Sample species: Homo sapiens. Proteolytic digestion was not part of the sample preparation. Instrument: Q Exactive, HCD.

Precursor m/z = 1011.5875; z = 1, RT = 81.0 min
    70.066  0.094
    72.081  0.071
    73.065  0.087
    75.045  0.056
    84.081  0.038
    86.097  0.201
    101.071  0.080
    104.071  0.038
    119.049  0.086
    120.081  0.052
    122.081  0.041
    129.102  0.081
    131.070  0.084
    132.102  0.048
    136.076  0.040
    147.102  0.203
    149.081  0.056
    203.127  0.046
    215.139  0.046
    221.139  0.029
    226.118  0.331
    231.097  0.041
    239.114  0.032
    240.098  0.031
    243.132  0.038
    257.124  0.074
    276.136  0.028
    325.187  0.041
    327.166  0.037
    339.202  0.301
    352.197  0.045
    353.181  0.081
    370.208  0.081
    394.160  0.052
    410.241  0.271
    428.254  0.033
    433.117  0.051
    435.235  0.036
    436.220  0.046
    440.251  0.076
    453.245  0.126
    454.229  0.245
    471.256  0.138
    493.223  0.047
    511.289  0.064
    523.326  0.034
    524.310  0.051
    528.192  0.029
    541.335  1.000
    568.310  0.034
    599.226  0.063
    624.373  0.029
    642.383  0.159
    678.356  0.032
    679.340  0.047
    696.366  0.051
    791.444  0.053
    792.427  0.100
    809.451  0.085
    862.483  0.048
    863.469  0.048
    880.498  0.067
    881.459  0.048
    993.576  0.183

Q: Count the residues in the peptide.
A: Peptide length = 9 residues.

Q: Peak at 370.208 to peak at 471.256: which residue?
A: The match is threonine (T): gap 101.048, residue mass 101.048.

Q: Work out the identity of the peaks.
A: y1+ +L = 132.102; y5+ = 541.335; y6+ +T = 642.383; b2+ +QQ = 257.124; b3+ +I = 370.208; b4+ +T = 471.256; b5+ +P = 568.310; b6+ +Q = 696.366; b7+ +L = 809.451; y5-NH3+ = 524.310; y6-H2O+ = 624.373; b4-H2O+ = 453.245; b4-NH3+ = 454.229; b6-H2O+ = 678.356; b6-NH3+ = 679.340; b7-H2O+ = 791.444; b7-NH3+ = 792.427; b8-H2O+ = 862.483; b8-NH3+ = 863.469; a1+ = 101.071; parent-H2O+ = 993.576; int IT = 215.139; int PQ = 226.118; int TPQ = 327.166; int PQL = 339.202; int PQLA = 410.241; int QITP = 440.251; P immonium = 70.066; L/I immonium = 86.097

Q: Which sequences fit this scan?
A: QQITPQLAL
Confidence: 99%

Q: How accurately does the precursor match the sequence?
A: Computed m/z 1011.5833, giving +4.1 ppm error.

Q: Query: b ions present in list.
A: b2, b3, b4, b5, b6 and b7.

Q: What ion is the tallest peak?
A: m/z 541.335 is labelled y5+, which refers to the last 5 residues (PQLAL), charge 1+.